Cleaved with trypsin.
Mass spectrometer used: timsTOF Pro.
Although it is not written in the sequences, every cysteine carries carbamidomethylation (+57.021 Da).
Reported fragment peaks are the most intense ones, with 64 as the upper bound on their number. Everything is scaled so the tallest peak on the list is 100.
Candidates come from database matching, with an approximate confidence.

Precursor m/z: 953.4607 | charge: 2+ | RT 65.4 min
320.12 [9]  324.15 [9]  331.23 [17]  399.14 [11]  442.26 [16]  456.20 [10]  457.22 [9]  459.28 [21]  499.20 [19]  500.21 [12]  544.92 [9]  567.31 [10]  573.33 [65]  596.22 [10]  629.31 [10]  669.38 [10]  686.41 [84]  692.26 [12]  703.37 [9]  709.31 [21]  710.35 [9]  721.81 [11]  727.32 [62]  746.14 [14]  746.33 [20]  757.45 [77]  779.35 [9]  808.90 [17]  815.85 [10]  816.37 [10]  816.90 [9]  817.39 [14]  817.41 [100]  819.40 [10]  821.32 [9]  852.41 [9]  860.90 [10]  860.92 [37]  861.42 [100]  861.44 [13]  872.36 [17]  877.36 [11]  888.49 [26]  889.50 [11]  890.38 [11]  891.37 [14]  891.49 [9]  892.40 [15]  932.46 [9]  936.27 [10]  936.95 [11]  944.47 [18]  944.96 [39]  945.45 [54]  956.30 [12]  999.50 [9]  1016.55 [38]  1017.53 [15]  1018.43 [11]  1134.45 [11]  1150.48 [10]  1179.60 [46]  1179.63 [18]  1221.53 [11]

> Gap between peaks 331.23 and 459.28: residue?
The step is 128.05; glutamine (Q) has residue mass 128.06 and matches it.

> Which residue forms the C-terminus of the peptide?
Lysine [K].

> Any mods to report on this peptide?
No, none.

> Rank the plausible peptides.
GQSPEDIYQMALNQALK
Est. probability: 99%

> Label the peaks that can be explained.
y(14)^2+	817.41
y(6)	686.41
y(7)	757.45
y(5)	573.33
b(7)	727.32
p-NH3^2+	944.96
y(9)	1016.55
y(15)^2+	860.92
y(8)	888.49
b(7)-H2O	709.31
y(4)	459.28
int(PEDIYQ)	746.33
b(5)	499.20
y(10)	1179.63
p-H2O^2+	944.47
b(8)-H2O	872.36
y(14)-NH3^2+	808.90
y(3)	331.23
y(4)-NH3	442.26
b(9)	1018.43
b(8)	890.38
y(6)-NH3	669.38
b(6)-H2O	596.22
y(9)-NH3	999.50
y(15)-NH3^2+	852.41